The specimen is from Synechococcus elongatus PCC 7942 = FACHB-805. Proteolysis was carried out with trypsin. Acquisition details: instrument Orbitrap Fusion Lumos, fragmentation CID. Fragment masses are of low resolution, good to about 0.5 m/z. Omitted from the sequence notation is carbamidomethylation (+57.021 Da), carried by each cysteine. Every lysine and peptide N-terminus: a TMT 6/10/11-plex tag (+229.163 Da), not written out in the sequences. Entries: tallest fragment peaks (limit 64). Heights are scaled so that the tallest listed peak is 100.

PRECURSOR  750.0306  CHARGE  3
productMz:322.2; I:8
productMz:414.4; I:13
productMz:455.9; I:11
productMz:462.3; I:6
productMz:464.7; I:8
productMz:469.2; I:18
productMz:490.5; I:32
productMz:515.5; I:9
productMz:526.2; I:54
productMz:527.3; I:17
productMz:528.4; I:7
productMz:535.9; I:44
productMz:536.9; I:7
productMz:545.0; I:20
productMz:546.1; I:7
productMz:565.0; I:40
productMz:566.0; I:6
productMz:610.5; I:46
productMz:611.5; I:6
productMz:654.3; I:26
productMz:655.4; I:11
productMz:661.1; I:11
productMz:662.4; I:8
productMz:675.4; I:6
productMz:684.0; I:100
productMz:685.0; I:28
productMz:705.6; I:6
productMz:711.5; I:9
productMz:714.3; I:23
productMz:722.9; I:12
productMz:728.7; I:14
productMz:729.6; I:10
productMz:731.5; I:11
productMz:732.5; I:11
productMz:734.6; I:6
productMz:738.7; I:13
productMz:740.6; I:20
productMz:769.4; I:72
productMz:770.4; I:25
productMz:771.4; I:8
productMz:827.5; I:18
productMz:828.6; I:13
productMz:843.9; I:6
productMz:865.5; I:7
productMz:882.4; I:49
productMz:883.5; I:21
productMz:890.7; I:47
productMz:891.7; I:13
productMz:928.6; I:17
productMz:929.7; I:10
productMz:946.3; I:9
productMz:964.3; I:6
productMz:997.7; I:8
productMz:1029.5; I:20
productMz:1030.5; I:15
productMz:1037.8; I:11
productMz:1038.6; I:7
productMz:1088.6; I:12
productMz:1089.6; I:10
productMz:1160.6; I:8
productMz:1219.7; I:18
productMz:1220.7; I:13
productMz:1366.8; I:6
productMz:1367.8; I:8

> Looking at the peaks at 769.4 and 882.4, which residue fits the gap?
Spacing 113.0 -> leucine or isoleucine (L/I), residue mass 113.1.

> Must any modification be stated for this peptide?
Yes, it bears oxidation on M16.

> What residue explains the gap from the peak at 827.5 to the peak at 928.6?
The match is threonine (T): gap 101.1, residue mass 101.0.

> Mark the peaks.
322.2,y2
414.4,b2
469.2,y3
515.5,y8^2
526.2,y4
527.3,y4 13C
535.9,b8-H2O^2
545.0,b8^2
610.5,b9^2
654.3,y5
655.4,y5 13C
661.1,y10^2
684.0,b10^2
711.5,y11^2
714.3,b5
731.5,b11-H2O^2
740.6,b11^2
769.4,y6
770.4,y6 13C
827.5,b6
828.6,b6 13C
865.5,y7-NH3
882.4,y7
883.5,y7 13C
890.7,b14^2
928.6,b7
929.7,b7 13C
964.3,b15^2
1029.5,y8
1030.5,y8 13C
1037.8,b16^2
1088.6,b8
1089.6,b8 13C
1160.6,y9
1219.7,b9
1220.7,b9 13C
1366.8,b10

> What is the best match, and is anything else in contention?
AIGDQLTCMFIDQGFM(ox)R
Probability correct: 0.99
Competing matches: n/a

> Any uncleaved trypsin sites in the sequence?
No, none.

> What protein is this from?
GMP synthase [glutamine-hydrolyzing] (guaA, Q5N2F8, Synechococcus sp.), residues 253 to 269; number of other genes with the same peptide: 1.

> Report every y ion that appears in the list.
y2, y3, y4, y5, y6, y7, y8, y9, y10 and y11.